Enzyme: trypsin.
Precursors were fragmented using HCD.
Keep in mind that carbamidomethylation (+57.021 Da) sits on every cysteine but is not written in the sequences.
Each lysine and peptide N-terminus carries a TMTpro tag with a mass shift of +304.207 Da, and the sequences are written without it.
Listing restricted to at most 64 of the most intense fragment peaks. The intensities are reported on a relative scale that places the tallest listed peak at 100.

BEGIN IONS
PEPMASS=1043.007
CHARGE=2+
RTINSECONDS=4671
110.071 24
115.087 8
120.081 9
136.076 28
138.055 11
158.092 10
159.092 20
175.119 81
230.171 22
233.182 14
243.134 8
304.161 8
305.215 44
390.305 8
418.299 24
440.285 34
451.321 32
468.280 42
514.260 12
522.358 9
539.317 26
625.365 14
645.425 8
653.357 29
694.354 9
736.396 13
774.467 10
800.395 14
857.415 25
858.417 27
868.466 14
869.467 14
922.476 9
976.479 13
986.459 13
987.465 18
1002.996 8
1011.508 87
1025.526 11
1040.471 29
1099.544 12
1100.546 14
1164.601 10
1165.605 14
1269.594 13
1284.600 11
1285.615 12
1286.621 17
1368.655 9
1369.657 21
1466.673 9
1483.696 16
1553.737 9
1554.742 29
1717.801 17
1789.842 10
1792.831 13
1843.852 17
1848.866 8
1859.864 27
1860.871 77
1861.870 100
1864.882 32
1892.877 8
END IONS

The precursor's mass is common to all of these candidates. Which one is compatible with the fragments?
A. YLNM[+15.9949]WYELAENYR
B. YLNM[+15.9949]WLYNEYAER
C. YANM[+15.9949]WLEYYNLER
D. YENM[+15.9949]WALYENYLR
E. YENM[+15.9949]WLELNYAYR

C

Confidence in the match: confident
Interpreted peaks: 136.076: imm(Y), 158.092: y1-NH3, 159.092: imm(W), 175.119: y1, 304.161: y2, 305.215: whole tag, 440.285: a1, 468.280: b1, 514.260: y4-NH3, 539.317: b2, 625.365: a3, 653.357: b3, 694.354: y5, 736.396: b4-CH4SO, 800.395: b4, 857.415: y6, 858.417: y6 M+1, 922.476: b5-CH4SO, 986.459: b5, 1099.544: b6, 1100.546: b6 M+1, 1164.601: b7-CH4SO, 1165.605: b7-CH4SO M+1, 1285.615: y9, 1286.621: y9 M+1, 1368.655: y10-CH4SO, 1553.737: y12-CH4SO, 1554.742: b9, 1892.877: b12-H2O